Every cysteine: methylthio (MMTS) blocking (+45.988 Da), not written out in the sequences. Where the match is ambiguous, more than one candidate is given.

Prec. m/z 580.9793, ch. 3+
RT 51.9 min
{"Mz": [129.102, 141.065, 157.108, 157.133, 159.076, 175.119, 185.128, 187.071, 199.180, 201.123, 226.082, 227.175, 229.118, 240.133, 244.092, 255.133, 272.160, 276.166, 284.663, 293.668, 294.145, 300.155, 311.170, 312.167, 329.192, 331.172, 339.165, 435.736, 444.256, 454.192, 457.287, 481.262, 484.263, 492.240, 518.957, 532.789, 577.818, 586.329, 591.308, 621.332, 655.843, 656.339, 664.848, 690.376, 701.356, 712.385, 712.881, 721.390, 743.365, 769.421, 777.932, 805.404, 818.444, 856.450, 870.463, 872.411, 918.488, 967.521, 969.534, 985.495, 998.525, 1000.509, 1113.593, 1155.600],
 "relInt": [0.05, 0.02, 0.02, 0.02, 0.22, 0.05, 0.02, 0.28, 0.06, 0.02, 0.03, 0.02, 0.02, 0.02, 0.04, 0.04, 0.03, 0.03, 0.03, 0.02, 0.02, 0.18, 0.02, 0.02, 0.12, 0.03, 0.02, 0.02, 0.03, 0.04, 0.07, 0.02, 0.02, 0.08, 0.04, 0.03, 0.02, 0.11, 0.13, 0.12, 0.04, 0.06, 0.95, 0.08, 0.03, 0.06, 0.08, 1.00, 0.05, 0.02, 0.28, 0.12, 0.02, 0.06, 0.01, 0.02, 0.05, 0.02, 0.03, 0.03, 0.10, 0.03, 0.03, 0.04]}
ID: DALLSSRPSLDEKPGR
Match confidence: near certain
Intensity explained: 79% | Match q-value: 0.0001 | Precursor neutral mass: 1739.916 Da | Order not fixed by the main ion series: D1-A2, P8-L10, P14-G15
Ion assignments:
157.108 y1-H2O
157.133 internal-AL-CO
159.076 a2
175.119 y1
185.128 internal-AL
187.071 b2
199.180 internal-LL-CO
201.123 internal-LS
227.175 internal-LL
229.118 internal-LD
272.160 a3
284.663 y5-H2O++
293.668 y5++
300.155 b3
312.167 y3-NH3
329.192 y3
331.172 internal-SSR
444.256 internal-LSSR
457.287 y4
481.262 y13+++
518.957 y14+++
577.818 y10++
586.329 y5
621.332 y11++
655.843 y12-H2O++
656.339 y12-NH3++
664.848 y12++
701.356 y6
712.385 y13-H2O++
712.881 y13-NH3++
721.390 y13++
769.421 y14-NH3++
777.932 y14++
998.525 y9
1155.600 b11
Probably co-isolated: ENLDVVSETR/2 at m/z 581.29, with b2 244.092, y2 276.166, y4 492.240, y5 591.308, y6 690.376, y7 805.404, y8 918.488

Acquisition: The sample is from Marchantia polymorpha. Proteolytic enzyme: trypsin. MS instrument: Orbitrap Exploris 480 | fragmentation: HCD.